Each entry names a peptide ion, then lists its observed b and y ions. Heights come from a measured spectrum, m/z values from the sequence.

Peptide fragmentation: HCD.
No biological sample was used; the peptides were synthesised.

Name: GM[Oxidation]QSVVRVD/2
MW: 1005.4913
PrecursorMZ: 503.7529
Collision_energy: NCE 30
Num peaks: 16
134.045 2 y1
205.064 51 b2
233.113 6 y2
294.179 1 y5++
333.123 16 b3
387.700 9 b7++
389.214 40 y3
401.725 7 y7++
420.155 6 b4
475.242 6 y8++
488.283 58 y4
519.223 3 b5
587.351 37 y5
674.383 85 y6
774.393 6 b7
802.442 100 y7

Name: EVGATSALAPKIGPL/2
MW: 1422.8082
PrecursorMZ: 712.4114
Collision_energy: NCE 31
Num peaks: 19
229.118 11 b2
229.155 14 y2
286.140 15 b3
286.176 9 y3
357.177 10 b4
399.260 7 y4
458.225 4 b5
527.355 9 y5
616.294 6 b7
624.408 100 y6
695.445 58 y7
729.378 5 b8
800.415 5 b9
808.529 33 y8
879.566 21 y9
966.598 34 y10
1067.646 24 y11
1138.647 4 b12
1195.704 12 y13

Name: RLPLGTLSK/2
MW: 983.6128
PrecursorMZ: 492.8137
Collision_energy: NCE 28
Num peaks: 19
147.113 50 y1
234.145 100 y2
270.192 12 b2
319.703 8 b6++
347.229 15 y3
358.221 2 y7++
367.245 9 b3
376.245 2 b7++
419.761 11 b8++
448.277 4 y4
480.329 12 b4
505.298 8 y5
537.351 15 b5
618.382 1 y6
638.398 50 b6
715.435 12 y7
751.482 62 b7
828.519 5 y8
838.515 41 b8